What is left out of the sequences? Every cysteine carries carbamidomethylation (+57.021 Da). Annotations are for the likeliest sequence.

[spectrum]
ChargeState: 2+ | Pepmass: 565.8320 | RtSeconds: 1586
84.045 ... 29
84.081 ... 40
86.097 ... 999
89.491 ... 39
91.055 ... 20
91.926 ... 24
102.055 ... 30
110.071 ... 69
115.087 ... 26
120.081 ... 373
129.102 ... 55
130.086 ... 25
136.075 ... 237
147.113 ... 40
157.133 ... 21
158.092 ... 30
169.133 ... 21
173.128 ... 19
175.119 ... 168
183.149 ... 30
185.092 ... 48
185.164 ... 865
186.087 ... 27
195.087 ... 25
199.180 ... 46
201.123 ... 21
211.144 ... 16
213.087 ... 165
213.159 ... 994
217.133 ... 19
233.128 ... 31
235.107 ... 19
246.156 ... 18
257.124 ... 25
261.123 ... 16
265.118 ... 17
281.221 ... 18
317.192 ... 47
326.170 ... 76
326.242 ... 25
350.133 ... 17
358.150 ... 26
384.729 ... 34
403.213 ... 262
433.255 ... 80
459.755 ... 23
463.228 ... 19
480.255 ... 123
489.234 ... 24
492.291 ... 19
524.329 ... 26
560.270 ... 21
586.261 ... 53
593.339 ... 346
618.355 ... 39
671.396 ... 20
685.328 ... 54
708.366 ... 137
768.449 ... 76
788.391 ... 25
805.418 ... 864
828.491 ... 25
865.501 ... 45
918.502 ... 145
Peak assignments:
- 175.12: y1
- 246.16: y2
- 317.19: y3
- 480.26: y4
- 593.34: y5
- 708.37: y6
- 805.42: y7
- 403.21: y7++
- 918.50: y8
- 459.76: y8++
- 213.16: b2
- 326.24: b3
- 158.09: y1-NH3
- 463.23: y4-NH3
- 788.39: y7-NH3
- 185.16: a2
- 183.15: internal-IP-CO
- 185.09: internal-PD-CO
- 211.14: internal-IP
- 213.09: internal-PD
- 235.11: internal-YA
- 326.17: internal-IPD
- 489.23: internal-PDIY
- 560.27: internal-PDIYA
- 86.10: immonium L/I
- 136.08: immonium Y
Best candidate: VIIPDIYAAR - secure
Elemental formula: C53H87N13O14; Intensity explained: 78%; Backbone bonds with an ion: 8 of 9; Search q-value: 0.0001; Protein: UDP-N-acetylmuramate--L-alanine ligase (murC, A0A1H2XPT8); Neutral mass: 1129.649 Da; Residues the ladder does not order: V1-I2
Probably co-isolated: HGYVEVFPPFLVHR (3+), giving b2 195.09, b3 358.15, y4 524.33, b5 586.26, y5 671.40, b6 685.33, y6 768.45, y7 865.50

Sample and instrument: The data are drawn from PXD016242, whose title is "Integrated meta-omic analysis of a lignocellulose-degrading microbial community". The sample: organism: SEM1b microbial consortium (Ruminiclostridium thermocellum, Coprothermobacter proteolyticus, Methanothermobacter thermautotrophicus and others); material: cells from culture; medium: spruce cellulose medium; time: 18 h. Cleaved with trypsin. Run on Q Exactive, fragmented with HCD.